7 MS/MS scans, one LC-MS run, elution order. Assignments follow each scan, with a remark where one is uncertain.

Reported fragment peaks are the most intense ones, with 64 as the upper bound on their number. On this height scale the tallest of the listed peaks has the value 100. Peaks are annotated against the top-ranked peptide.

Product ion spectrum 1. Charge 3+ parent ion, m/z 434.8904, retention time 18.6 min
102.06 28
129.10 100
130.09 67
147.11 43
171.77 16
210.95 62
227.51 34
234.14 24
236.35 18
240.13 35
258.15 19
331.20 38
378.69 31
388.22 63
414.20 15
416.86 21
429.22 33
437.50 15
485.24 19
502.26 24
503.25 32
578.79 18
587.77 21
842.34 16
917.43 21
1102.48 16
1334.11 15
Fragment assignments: 147.11 y1, 234.14 y2, 331.20 y3, 388.22 y4, 502.26 y5, 917.43 y8, 587.77 y10^2, 258.15 b2, 578.79 b10^2, 129.10 y1-H2O, 130.09 y1-NH3, 485.24 y5-NH3, 240.13 b2-H2O, 429.22 precursor-NH3^3, 102.06 imm(E)
Candidate: KEKEE[Methyl]E[Methyl]NGPSK
Confidence: 0.30
Also possible: KEKE[Methyl]EE[Methyl]NGPSK, probability 0.30; KEKE[Methyl]E[Methyl]ENGPSK, probability 0.30
The doubt is over which residue is modified.

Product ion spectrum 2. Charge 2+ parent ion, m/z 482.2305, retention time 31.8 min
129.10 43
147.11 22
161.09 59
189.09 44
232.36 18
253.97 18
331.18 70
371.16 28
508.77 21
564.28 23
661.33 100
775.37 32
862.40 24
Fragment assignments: 147.11 y1, 564.28 y5, 661.33 y6, 775.37 y7, 862.40 y8, 189.09 b2, 129.10 y1-H2O, 331.18 y2-H2O, 161.09 a2
Candidate: TSNPAGSW[Oxidation]K
Confidence: 0.70

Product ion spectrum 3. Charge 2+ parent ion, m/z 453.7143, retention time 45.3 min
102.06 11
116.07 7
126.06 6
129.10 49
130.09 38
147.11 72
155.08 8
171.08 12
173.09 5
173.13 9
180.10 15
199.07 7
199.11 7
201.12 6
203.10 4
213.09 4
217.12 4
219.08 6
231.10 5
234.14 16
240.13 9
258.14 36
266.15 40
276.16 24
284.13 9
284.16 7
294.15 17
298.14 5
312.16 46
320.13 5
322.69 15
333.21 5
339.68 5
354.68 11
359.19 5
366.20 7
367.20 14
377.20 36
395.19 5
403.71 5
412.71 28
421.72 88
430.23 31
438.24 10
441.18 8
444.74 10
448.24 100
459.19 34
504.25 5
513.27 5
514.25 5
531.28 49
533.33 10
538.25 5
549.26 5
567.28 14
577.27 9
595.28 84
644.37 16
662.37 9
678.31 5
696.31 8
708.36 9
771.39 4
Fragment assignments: 147.11 y1, 276.16 y2, 377.20 y3, 448.24 y4, 595.28 y5, 298.14 y5^2, 708.36 y6, 354.68 y6^2, 199.07 b2, 312.16 b3, 459.19 b4, 129.10 y1-H2O, 130.09 y1-NH3, 258.14 y2-H2O, 359.19 y3-H2O, 430.23 y4-H2O, 531.28 y5-CH4SO, 577.27 y5-H2O, 644.37 y6-CH4SO, 322.69 y6-CH4SO^2, 294.15 b3-H2O, 395.19 b4-CH4SO, 441.18 b4-H2O, 567.28 b6-CH4SO, 171.08 a2, 284.16 a3, 421.72 precursor-CH4SO^2, 155.08 internal-AT-H2O, 173.09 internal-AT, 173.13 internal-SL-CO, 201.12 internal-SL, 203.10 internal-TE-CO, 213.09 internal-TE-H2O, 219.08 internal-M[Oxidation]A, 231.10 internal-TE, 320.13 internal-M[Oxidation]AT, 102.06 imm(E)
Candidate: [Glu->pyro-Glu]-ESLM[Oxidation]ATEK
Confidence: 0.75

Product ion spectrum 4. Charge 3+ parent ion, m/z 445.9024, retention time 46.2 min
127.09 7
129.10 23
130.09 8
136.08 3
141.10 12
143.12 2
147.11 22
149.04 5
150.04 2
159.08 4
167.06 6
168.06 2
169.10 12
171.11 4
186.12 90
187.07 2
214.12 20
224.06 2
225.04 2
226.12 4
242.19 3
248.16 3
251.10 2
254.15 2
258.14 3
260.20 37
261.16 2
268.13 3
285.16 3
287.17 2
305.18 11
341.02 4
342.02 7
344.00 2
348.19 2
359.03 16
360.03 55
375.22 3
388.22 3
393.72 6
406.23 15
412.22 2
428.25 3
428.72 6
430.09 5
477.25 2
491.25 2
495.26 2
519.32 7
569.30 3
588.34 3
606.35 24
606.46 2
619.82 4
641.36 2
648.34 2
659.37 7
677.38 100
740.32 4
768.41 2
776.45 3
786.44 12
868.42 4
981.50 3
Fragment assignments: 147.11 y1, 261.16 y2, 348.19 y3, 740.32 y6, 868.42 y7, 981.50 y8, 491.25 y8^2, 569.30 y10^2, 619.82 y11^2, 129.10 y1-H2O, 130.09 y1-NH3, 171.11 a2, 136.08 imm(Y)
Candidate: PTGVLKDNYSNK
Confidence: 0.90
Chemical formula: C58H94N16O20
Theoretical neutral mass: 1334.6830 Da
Specificity: one end was not made by the enzyme

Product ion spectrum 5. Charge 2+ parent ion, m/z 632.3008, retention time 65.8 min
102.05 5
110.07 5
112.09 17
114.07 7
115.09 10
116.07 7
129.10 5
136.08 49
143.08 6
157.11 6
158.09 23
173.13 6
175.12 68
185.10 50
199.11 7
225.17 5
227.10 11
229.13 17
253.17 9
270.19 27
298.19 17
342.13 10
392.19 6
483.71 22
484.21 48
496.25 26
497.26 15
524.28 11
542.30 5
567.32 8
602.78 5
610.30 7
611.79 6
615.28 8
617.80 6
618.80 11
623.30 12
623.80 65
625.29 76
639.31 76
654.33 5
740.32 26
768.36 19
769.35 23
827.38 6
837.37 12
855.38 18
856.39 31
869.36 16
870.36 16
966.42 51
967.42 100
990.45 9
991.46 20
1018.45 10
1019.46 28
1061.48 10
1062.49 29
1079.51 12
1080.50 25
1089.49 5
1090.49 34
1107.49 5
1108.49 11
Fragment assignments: 175.12 y1, 496.25 y4, 625.29 y5, 740.32 y6, 869.36 y7, 966.42 y8, 483.71 y8^2, 1079.51 y9, 185.10 b1, 298.19 b2, 524.28 b4, 639.31 b5, 768.36 b6, 855.38 b7, 1018.45 b8, 1089.49 b9, 158.09 y1-NH3, 229.13 y2-NH3, 392.19 y3-NH3, 1061.48 y9-H2O, 1062.49 y9-NH3, 837.37 b7-H2O, 157.11 a1, 270.19 a2, 990.45 a8, 623.30 precursor-H2O^2, 623.80 precursor-NH3^2, 199.11 internal-PE-CO, 227.10 internal-PE, 342.13 internal-PED, 102.05 imm(E), 112.09 imm(R-NH3), 136.08 imm(Y), 870.36 y7 13C
Candidate: [Formyl]-RLPEDESYAR
Confidence: 0.85
Chemical formula: C53H82N16O20
Theoretical neutral mass: 1262.5891 Da

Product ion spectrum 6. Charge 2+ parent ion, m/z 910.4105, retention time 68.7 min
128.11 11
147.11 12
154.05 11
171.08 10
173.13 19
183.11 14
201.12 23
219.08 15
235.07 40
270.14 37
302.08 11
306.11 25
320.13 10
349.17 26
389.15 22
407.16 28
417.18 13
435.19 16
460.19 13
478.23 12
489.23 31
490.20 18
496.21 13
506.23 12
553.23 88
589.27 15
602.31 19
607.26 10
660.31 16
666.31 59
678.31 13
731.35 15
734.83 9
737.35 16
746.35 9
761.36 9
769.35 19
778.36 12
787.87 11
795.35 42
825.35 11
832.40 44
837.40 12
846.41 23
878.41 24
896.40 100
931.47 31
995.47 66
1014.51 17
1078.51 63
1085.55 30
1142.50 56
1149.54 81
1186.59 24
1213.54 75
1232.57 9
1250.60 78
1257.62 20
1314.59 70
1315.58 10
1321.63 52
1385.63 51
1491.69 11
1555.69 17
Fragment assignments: 147.11 y1, 349.17 y3, 496.21 y4, 553.23 y5, 666.31 y6, 795.35 y7, 896.40 y8, 995.47 y9, 201.12 b2, 825.35 b8, 602.31 y6-CH4SO, 731.35 y7-CH4SO, 832.40 y8-CH4SO, 931.47 y9-CH4SO, 489.23 y9-H2O^2, 183.11 b2-H2O, 270.14 b3-H2O, 173.13 a2, 878.41 precursor-CH4SO^2, 320.13 internal-TSM, 407.16 internal-ATAM[Dioxidation], 435.19 internal-TAM[Dioxidation]V
Candidate: VTSMATAM[Dioxidation]VTELGM[Oxidation]SDK
Confidence: 0.80
Also possible: VTSM[Dioxidation]ATAMVTELGM[Oxidation]SDK, probability 0.10
The doubt is over which residue is modified.

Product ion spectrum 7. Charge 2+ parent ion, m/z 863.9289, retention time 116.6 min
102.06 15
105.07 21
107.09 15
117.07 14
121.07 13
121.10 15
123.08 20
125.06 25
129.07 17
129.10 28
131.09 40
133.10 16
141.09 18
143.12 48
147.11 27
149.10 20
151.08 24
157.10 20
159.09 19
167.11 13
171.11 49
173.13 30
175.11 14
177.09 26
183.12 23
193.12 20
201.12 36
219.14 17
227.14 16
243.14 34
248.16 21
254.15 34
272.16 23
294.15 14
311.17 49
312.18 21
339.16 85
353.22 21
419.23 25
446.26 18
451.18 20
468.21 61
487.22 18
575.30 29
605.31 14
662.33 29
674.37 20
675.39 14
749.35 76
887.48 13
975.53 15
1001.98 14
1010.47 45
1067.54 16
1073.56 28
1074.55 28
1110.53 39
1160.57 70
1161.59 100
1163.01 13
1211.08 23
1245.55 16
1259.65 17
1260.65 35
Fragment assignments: 147.11 y1, 446.26 y4, 575.30 y5, 674.37 y6, 887.48 y8, 1073.56 y10, 1160.57 y11, 1259.65 y12, 339.16 b3, 468.21 b4, 129.10 y1-H2O, 451.18 b4-NH3, 311.17 a3, 102.06 imm(E), 1074.55 y10 13C, 1161.59 y11 13C
Candidate: [Glu->pyro-Glu]-ENLEVSGENVVEADLK
Confidence: 0.75

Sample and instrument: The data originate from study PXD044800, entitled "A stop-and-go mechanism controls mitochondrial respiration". The sample originates from Saccharomyces cerevisiae. The sample: material: mitochondria. enzyme=trypsin. The instrument was Orbitrap Exploris 480.